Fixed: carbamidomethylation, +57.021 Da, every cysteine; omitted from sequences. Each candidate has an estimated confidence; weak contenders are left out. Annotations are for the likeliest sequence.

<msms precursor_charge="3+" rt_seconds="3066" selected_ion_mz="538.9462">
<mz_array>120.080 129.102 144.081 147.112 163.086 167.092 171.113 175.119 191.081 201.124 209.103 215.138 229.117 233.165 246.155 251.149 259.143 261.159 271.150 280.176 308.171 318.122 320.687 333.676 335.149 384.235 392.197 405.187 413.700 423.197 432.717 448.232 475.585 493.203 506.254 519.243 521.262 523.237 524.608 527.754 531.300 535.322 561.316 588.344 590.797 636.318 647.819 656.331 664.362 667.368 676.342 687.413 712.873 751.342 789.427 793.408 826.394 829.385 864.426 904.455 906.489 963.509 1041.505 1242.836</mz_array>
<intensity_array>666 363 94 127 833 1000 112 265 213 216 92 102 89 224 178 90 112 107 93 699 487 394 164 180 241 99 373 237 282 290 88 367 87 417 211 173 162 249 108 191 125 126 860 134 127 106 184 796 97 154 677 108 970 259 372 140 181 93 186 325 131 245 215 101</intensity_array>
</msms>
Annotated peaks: [(175.119, "y1"), (335.149, "y2"), (448.232, "y3"), (561.316, "y4"), (676.342, "y5"), (789.427, "y6"), (904.455, "y7"), (1041.505, "y8"), (521.262, "y8(2+)"), (656.331, "y10(2+)"), (712.873, "y11(2+)"), (475.585, "y11(3+)"), (191.081, "b1"), (826.394, "b6"), (413.700, "b6(2+)"), (527.754, "b8(2+)"), (318.122, "y2-NH3"), (590.797, "y9-NH3(2+)"), (647.819, "y10-NH3(2+)"), (405.187, "b6-NH3(2+)"), (519.243, "b8-NH3(2+)"), (163.086, "a1"), (201.124, "internal-DL-CO"), (229.117, "internal-DL"), (271.150, "internal-NR"), (384.235, "internal-LNR"), (523.237, "internal-NRHD"), (120.080, "imm(F)")]
Possible peptides:
  (carb)-FLNRHDLDLICR, very high
Chemical formula: C69H111N23O20S
Calculated monoisotopic mass: 1613.8096 Da
Error: +4.4 ppm
Explained intensity: 56%
Bond coverage: 10 of 11
Protein match: Serine/threonine-protein phosphatase PP1-beta catalytic subunit (PPP1CB, P62140)
Species: Homo sapiens
Observed mass: 1613.817 Da
Order not fixed by the main ion series: N3-R4

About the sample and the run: organism=Homo sapiens. Conditions of this sample: clinical group: histologically normal; time: fetal; material: testis; extract: basic reversed-phase peptide fractionation; method: basic reversed-phase fractionation, LTQ Orbitrap Elite; fraction: 25. Proteolysis: trypsin. MS/MS fragmentation: HCD.